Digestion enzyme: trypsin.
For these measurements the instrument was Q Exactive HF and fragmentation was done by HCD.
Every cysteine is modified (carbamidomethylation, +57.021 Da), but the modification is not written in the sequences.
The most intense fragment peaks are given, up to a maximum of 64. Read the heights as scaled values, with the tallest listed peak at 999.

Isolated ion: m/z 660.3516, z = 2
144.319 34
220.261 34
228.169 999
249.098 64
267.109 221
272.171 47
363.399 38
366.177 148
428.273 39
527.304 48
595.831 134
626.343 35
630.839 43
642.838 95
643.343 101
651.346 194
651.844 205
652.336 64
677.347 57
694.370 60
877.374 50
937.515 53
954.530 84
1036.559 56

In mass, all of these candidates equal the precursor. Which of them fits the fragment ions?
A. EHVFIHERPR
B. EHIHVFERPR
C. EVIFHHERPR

Final answer: A, EHVFIHERPR. Compare the matched b and y ions: 8 for A, 5 for B and 4 for C.

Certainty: high
Peak labels: 249.098 [b2-H2O], 267.109 [b2], 272.171 [y2], 366.177 [b3], 428.273 [y3], 527.304 [y8(2+)], 595.831 [y9(2+)], 651.346 [p-H2O(2+)], 651.844 [p-NH3(2+)], 677.347 [y5-NH3], 694.370 [y5], 937.515 [y7-NH3], 954.530 [y7], 1036.559 [y8-NH3]